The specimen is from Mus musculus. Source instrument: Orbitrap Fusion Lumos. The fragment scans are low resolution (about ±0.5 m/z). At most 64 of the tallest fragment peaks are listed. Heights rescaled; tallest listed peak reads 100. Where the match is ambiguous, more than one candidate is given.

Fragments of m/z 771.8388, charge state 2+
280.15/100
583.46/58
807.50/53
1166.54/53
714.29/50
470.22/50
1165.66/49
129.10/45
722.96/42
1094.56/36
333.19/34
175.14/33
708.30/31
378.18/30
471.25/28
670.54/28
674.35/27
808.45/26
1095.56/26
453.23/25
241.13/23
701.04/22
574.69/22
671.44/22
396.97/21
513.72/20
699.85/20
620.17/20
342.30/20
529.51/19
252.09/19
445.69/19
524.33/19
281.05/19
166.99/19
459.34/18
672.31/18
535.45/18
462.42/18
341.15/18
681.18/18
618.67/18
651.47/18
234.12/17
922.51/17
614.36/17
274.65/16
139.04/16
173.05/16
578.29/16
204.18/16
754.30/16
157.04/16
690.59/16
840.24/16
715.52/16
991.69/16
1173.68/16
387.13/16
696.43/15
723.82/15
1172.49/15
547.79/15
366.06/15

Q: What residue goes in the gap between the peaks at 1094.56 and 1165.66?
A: A residue mass of 71.04, that of alanine (A), matches the observed gap of 71.10.

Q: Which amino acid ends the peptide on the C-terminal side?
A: Arginine, R.

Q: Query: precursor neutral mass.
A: 1541.663 Da, obtained as 2 × (m/z − 1.00728).

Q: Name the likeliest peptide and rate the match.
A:
- S(ph)PLAGDDHSIHSAR	confident

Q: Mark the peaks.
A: {"175.14": "y1", "333.19": "y3", "470.22": "y4", "583.46": "y5", "670.54": "y6", "807.50": "y7", "922.51": "y8", "1094.56": "y10", "547.79": "y10++", "1165.66": "y11", "378.18": "b3", "166.99": "b2-H3PO4", "280.15": "b3-H3PO4", "722.96": "parent-H3PO4++", "808.45": "y7 13C", "1095.56": "y10 13C"}

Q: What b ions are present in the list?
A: b3.

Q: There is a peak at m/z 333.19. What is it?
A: That's y3 at m/z 333.19, in other words the last 3 residues (SAR), charge 1+.

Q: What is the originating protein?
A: Phosphatidylinositol polyphosphate 5-phosphatase type IV (Inpp5e, Q9JII1), residues 245 to 258.

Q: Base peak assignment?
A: The ion b3-H3PO4 accounts for m/z 280.15: the first 3 residues (SPL), charge 1+ after loss of phosphoric acid.